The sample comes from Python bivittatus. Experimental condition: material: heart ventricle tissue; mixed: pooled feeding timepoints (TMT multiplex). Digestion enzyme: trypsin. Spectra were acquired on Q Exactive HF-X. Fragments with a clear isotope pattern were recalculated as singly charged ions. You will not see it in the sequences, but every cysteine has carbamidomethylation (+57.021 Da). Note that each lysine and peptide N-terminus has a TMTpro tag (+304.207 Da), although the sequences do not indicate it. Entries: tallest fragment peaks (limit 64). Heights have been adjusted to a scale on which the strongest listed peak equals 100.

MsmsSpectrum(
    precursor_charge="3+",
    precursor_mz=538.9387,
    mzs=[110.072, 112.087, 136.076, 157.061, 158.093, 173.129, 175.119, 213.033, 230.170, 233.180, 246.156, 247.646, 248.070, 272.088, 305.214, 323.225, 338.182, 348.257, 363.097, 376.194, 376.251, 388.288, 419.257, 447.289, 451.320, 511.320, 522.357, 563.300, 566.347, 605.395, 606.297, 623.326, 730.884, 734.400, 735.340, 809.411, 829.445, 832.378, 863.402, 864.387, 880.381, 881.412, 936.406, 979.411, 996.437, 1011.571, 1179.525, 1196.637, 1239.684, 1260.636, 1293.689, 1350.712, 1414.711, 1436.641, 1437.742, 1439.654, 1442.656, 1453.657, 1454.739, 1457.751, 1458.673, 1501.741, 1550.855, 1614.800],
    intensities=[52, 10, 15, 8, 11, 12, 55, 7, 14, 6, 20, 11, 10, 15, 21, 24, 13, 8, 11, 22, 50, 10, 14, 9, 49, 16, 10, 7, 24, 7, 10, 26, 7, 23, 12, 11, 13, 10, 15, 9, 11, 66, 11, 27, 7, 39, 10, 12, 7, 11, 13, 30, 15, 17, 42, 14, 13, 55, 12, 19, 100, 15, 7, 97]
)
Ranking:
- NSIDEEERYR: 0.99
Elemental formula: C61[13C]7H108N18[15N]2O25
Calculated mass: 1613.7970 Da
Precursor mass error: -1.7 ppm
From protein: Ubiquitin carboxyl-terminal hydrolase (USP11, A0A9F2PM16)
Protein positions: 227-236
Residues whose order the peaks leave open: S2-I3
Fragment matches:
| m/z | ion |
|---|---|
| 112.087 | immonium R-NH3 |
| 136.076 | immonium Y |
| 158.093 | y(1)-NH3 |
| 175.119 | y(1) |
| 247.646 | y(3)++ |
| 305.214 | cleaved tag |
| 338.182 | y(2) |
| 419.257 | b(1) |
| 606.297 | y(4)-NH3 |
| 623.326 | y(4) |
| 734.400 | b(4) |
| 735.340 | y(5)-NH3 |
| 863.402 | y(6)-H2O |
| 864.387 | y(6)-NH3 |
| 881.412 | y(6) |
| 979.411 | y(7)-NH3 |
| 996.437 | y(7) |
| 1179.525 | y(9)-NH3 |
| 1614.800 | parent |